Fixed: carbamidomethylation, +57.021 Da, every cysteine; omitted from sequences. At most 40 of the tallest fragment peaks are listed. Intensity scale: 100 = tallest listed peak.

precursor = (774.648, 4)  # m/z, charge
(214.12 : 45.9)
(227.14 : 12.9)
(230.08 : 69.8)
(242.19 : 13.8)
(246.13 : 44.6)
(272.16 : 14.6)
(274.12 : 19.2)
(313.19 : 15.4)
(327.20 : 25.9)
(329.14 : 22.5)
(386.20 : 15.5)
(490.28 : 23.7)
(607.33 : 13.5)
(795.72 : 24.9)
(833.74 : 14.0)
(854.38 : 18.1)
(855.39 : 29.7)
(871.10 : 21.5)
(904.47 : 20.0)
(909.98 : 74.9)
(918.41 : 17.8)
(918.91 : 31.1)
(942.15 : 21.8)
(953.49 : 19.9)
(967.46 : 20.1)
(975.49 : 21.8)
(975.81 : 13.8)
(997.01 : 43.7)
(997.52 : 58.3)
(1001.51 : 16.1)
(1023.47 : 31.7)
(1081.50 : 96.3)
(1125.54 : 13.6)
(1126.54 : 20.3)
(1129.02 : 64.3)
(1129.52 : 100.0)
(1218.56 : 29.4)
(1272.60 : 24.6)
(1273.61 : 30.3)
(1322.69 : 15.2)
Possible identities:
1) TAVNVLLKPNPLDQTCIHPESYDIAMR (90%)
Modified residues: only the fixed ones
Monoisotopic mass: 3094.5580 Da
Explained intensity: 43%
Protein: S1 RNA-binding domain-containing protein 1 (SRBD1, Q8N5C6)
Protein's organism: Homo sapiens
Observed mass: 3094.563 Da
Stretches of unproven order: T1-V3, P9-N10, P11-L12, D13-I17, P19-D23, I24-R27
Peak identities:
(214.12 : 45.9) <unknown>
(227.14 : 12.9) <unknown>
(230.08 : 69.8) <unknown>
(242.19 : 13.8) <unknown>
(246.13 : 44.6) <unknown>
(272.16 : 14.6) <b3>
(274.12 : 19.2) <unknown>
(313.19 : 15.4) <int(VNV)>
(327.20 : 25.9) <int(NVL)>
(329.14 : 22.5) <unknown>
(386.20 : 15.5) <b4>
(490.28 : 23.7) <y4>
(607.33 : 13.5) <unknown>
(795.72 : 24.9) <y20 3+>
(833.74 : 14.0) <unknown>
(854.38 : 18.1) <unknown>
(855.39 : 29.7) <unknown>
(871.10 : 21.5) <y22 3+>
(904.47 : 20.0) <unknown>
(909.98 : 74.9) <unknown>
(918.41 : 17.8) <y15 2+>
(918.91 : 31.1) <y15 2+ M+1>
(942.15 : 21.8) <y24 3+>
(953.49 : 19.9) <unknown>
(967.46 : 20.1) <unknown>
(975.49 : 21.8) <unknown>
(975.81 : 13.8) <unknown>
(997.01 : 43.7) <unknown>
(997.52 : 58.3) <unknown>
(1001.51 : 16.1) <unknown>
(1023.47 : 31.7) <y17 2+>
(1081.50 : 96.3) <y9>
(1125.54 : 13.6) <unknown>
(1126.54 : 20.3) <unknown>
(1129.02 : 64.3) <y19 2+>
(1129.52 : 100.0) <y19 2+ M+1>
(1218.56 : 29.4) <y10>
(1272.60 : 24.6) <unknown>
(1273.61 : 30.3) <unknown>
(1322.69 : 15.2) <unknown>

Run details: Taxonomy: Homo sapiens. Experimental condition: strain: LoVo. The digesting enzyme was trypsin. Method used for fragmentation: HCD.